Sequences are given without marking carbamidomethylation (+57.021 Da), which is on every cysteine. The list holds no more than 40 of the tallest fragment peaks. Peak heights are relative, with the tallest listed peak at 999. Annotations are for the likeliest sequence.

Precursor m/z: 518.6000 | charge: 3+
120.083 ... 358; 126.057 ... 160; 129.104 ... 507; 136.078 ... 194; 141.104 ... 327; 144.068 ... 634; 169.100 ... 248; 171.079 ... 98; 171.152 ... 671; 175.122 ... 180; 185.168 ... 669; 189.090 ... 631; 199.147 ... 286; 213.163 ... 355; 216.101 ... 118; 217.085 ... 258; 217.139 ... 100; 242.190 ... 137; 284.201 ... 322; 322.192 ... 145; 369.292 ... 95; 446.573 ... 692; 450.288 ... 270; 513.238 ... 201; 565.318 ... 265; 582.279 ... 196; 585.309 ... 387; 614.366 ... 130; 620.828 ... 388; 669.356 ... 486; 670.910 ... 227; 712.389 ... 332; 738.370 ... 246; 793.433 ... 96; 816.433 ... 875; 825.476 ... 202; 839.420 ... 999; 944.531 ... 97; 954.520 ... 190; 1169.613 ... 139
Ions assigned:
  175.122 y_1 +R
  322.192 y_2 +F
  450.288 y_3 +K
  565.318 y_4 +D
  712.389 y_5 +F
  825.476 y_6 +L
  954.520 y_7 +E
  1169.613 y_9 +SQ
  585.309 y_9++
  620.828 y_10++ +A
  669.356 y_11++ +P
  446.573 y_11+++
  217.085 b_2 +DT
  189.090 a_2
  513.238 int PASQE
  120.083 imm(F)
Proposed peptides:
#1 DTPASQELFDKFR (0.99)
Mods: none; Mass error: +16.7 ppm; Matched intensity: 40%; Cleavages seen: 10 of 12; From protein: UPF0342 protein BTBSAS_90085 (yheA, A0A1D2L2L8); Position in protein: 34-46; Species: Brochothrix thermosphacta; Precursor neutral mass: 1552.778 Da

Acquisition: The sample: material: bacterial cells; medium: meat simulation medium; time: exponential growth phase. Enzymatic digestion was performed using trypsin. Which instrument and fragmentation? Q Exactive HF-X and HCD.